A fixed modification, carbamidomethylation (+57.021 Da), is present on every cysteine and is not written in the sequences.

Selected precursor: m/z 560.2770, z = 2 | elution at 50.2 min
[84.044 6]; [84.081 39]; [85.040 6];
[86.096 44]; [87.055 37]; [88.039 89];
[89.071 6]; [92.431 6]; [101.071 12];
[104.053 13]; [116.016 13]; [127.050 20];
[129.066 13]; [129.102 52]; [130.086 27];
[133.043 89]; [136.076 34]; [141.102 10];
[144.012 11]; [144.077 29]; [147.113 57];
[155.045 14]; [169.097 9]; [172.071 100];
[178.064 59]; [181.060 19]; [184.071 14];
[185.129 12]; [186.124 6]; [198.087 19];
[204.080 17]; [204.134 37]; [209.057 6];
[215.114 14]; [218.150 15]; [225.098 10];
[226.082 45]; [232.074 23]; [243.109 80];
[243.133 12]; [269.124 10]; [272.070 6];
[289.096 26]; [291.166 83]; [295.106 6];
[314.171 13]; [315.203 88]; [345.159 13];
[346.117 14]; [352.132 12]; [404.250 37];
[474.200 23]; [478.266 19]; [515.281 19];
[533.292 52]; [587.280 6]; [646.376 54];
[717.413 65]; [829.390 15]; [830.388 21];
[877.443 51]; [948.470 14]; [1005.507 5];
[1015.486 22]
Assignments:
mz,ion
84.044,immonium E-18
84.081,immonium K-17
86.096,immonium L/I
87.055,a1
101.071,internal GA-28
129.066,internal GA
129.102,y1-18
130.086,y1-17
133.043,immonium C(cam)
144.077,a2
147.113,y1
155.045,b2-17
172.071,b2
185.129,internal AI
186.124,y2-18
204.080,internal AC-28
204.134,y2
215.114,a3
225.098,b3-18
226.082,b3-17
232.074,internal AC
243.109,b3
243.133,internal IE
289.096,internal GAC
291.166,y3
314.171,internal AIE
345.159,internal CAI
404.250,y4
474.200,internal CAIE
515.281,y5-18
533.292,y5
646.376,y6
717.413,y7
829.390,b8
877.443,y8
1005.507,y10
Putative peptide: NGACAIEISGK
Match confidence: confident, 99%
Mods: only the fixed ones
Chemical formula: C45H78N14O17S
Monoisotopic mass: 1118.5390 Da
Precursor error: +0.4 ppm
Bonds covered: 10 of 10
Protein match: Chaperone protein DnaK (dnaK, P55994)
Organism: Helicobacter pylori
Measured neutral mass: 1118.539 Da
Order not fixed by the main ion series: none

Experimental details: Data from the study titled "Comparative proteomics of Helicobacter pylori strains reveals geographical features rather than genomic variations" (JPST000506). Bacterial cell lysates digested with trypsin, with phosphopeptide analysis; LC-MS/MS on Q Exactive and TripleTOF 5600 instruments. The sample: organism: Helicobacter pylori. The enzyme used for digestion was trypsin.